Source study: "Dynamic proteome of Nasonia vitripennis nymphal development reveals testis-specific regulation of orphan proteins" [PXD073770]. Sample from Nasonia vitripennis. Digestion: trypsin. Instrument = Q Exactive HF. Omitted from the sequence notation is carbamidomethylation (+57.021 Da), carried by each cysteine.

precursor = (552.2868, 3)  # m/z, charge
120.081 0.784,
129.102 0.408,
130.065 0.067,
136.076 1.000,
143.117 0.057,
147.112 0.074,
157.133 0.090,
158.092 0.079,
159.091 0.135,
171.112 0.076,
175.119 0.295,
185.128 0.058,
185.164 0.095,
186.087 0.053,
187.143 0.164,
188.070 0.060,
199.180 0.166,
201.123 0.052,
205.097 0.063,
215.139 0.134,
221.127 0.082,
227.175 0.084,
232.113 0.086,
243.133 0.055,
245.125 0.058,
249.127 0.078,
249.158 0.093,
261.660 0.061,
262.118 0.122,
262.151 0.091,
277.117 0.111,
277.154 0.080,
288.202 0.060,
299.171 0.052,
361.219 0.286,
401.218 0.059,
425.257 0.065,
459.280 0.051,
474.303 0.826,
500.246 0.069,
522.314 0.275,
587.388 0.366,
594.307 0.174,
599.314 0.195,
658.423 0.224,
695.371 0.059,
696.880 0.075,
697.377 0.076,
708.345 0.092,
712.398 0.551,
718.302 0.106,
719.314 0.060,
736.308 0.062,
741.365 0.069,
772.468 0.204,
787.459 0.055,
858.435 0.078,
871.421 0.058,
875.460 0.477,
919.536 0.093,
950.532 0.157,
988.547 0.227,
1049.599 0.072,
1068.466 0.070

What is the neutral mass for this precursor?
1653.839 Da, which is the difference m/z − 1.00728 multiplied by 3.

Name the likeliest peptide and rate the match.
FGTDESVFNAILVSR 0.99

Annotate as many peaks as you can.
F immonium = 120.081, y1-NH3 = 158.092, y1 = 175.119, b2 = 205.097, y2-NH3 = 245.125, y2 = 262.151, NAI internal = 299.171, y3 = 361.219, y4 = 474.303, y5 = 587.388, y6 = 658.423, b7-H2O = 718.302, b7 = 736.308, y7 = 772.468, y8 = 919.536, b10 = 1068.466

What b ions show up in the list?
b2, b7 and b10.

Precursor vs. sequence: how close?
Theoretical m/z = 552.2860, thus error = +1.4 ppm.

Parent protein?
Annexin (A0A7M7QZF3), residues 432 to 446 (other genes whose proteins hold it: 1).

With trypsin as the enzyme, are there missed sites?
No.